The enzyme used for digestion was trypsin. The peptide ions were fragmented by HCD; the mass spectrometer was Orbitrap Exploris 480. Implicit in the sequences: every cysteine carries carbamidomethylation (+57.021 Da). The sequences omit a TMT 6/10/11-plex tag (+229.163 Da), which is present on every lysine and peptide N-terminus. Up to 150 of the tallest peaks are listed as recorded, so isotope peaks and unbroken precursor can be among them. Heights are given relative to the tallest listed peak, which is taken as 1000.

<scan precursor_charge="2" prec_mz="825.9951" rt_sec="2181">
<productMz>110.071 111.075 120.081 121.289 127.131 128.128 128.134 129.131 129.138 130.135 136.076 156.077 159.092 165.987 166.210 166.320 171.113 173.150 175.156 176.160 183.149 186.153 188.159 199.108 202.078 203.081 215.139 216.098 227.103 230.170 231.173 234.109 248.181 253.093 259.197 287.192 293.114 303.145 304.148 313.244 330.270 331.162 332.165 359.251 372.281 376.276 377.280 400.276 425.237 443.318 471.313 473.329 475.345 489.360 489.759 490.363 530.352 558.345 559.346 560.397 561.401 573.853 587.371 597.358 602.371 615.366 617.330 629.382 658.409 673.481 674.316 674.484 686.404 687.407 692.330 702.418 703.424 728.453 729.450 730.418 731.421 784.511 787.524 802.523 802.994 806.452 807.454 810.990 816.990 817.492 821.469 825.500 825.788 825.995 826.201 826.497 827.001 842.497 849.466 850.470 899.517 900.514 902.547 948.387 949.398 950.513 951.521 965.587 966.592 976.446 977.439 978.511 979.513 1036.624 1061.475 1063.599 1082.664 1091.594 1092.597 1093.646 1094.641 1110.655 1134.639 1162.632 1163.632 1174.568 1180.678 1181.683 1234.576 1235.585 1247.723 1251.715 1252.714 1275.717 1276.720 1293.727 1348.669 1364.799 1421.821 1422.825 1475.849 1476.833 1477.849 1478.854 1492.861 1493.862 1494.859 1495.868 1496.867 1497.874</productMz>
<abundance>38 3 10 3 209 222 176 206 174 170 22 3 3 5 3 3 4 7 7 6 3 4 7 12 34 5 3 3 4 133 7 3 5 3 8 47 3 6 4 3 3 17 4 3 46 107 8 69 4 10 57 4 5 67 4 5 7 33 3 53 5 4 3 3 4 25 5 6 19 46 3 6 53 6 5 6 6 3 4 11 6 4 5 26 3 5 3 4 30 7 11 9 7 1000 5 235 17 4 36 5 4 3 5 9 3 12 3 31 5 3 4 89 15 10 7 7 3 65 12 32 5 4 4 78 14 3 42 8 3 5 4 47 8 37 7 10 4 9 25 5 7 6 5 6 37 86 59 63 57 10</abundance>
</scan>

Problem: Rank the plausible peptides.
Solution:
1. GIASGAYELALK: 0.99

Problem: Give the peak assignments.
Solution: 825.995 parent²⁺, 826.497 parent²⁺ iso1, 128.128 reporter, 127.131 reporter, 129.131 reporter, 128.134 reporter, 129.138 reporter, 130.135 reporter, 230.170 tag ion, 376.276 y1, 978.511 b8, 1162.632 b10, 400.276 b2, 489.360 y2, 1091.594 b9, 471.313 b3, 560.397 y3, 686.404 b6, 287.192 b1, 1251.715 y10, 372.281 a2, 673.481 y4, 1180.678 y9, 1275.717 b11, 849.466 b7, 558.345 b4, 1093.646 y8, 965.587 y6, 816.990 parent-H2O²⁺, 802.523 y5, 615.366 b5, 136.076 Y immonium, 658.409 a6, 827.001 parent²⁺ iso2, 979.513 b8 iso1, 1163.632 b10 iso1, 950.513 a8, 1092.597 b9 iso1, 821.469 a7, 443.318 a3, 1036.624 y7, 1364.799 y11, 377.280 y1 iso1, 259.197 a1, 1252.714 y10 iso1, 1181.683 y9 iso1, 817.492 parent-H2O²⁺ iso1, 1276.720 b11 iso1, 231.173 tag ion iso1, 530.352 a4, 1063.599 a9, 687.407 b6 iso1, 674.484 y4 iso1, 966.592 y6 iso1, 1094.641 y8 iso1, 490.363 y2 iso1, 561.401 y3 iso1, 850.470 b7 iso1, 1134.639 a10, 784.511 y5-H2O, 1247.723 a11, 951.521 a8 iso1, 587.371 a5, 293.114 internal-YE, 597.358 b5-H2O, 559.346 b4 iso1, 359.251 y1-NH3, 216.098 internal-ASG

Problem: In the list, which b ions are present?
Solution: b1, b2, b3, b4, b5, b6, b7, b8, b9, b10 and b11.

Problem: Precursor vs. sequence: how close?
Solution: The expected m/z is 825.9952, making the error -0.1 ppm.

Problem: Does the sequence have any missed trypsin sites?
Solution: No, none.